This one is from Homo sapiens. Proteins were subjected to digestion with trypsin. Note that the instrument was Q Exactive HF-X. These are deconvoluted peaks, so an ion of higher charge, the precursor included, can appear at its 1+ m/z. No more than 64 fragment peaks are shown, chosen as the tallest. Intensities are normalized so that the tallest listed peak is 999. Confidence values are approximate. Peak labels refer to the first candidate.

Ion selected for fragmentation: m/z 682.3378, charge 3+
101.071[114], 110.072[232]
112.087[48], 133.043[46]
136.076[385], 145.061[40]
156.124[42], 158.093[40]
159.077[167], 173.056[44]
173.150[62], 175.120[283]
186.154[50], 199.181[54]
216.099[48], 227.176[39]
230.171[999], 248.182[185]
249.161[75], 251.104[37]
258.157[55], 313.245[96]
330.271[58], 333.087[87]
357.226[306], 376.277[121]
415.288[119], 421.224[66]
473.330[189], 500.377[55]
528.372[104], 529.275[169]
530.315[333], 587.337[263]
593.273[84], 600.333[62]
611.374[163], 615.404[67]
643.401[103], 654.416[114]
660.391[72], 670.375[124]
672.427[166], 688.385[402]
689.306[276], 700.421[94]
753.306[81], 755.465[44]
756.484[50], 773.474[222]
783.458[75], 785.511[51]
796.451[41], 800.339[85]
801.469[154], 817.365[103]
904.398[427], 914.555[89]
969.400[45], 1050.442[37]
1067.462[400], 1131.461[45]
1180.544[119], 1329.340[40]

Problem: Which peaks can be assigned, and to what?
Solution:
175.120  y(1) +R
421.224  y(3) +VM[Oxidation]
593.273  y(5) +GD
753.306  y(6) +C[Carbamidomethyl]
1131.461  y(9) +YSQ
159.077  b(2) +TG
688.385  b(5) +DGK[TMT6plex]
801.469  b(6) +I
914.555  b(7) +L
158.093  y(1)-17
258.157  y(2)-64
357.226  y(3)-64
529.275  y(5)-64
689.306  y(6)-64
817.365  y(7)-64
904.398  y(8)-64
1067.462  y(9)-64
1180.544  y(10)-64
670.375  b(5)-18
783.458  b(6)-18
660.391  a(5)
773.474  a(6)
333.087  internal C[Carbamidomethyl]GD
528.372  internal GK[TMT6plex]I
530.315  internal DGK[TMT6plex]
587.337  internal GDGK[TMT6plex]
643.401  internal DGK[TMT6plex]I
101.071  imm(Q)
112.087  imm(R-17)
133.043  imm(C(cam))
136.076  imm(Y)
230.171  cleaved tag

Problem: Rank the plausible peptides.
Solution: TGDGK[TMT6plex]ILYSQC[Carbamidomethyl]GDVM[Oxidation]R
Conf.: 99%

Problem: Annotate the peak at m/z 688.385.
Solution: The m/z 688.385 peak is b(5), meaning the first 5 residues (TGDGK), charge 1+.

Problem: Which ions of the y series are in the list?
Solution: y1, y3, y5, y6 and y9.

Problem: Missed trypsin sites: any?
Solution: Cleavage was missed after K5, for a total of 1.

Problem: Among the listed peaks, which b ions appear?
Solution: b2, b5, b6 and b7.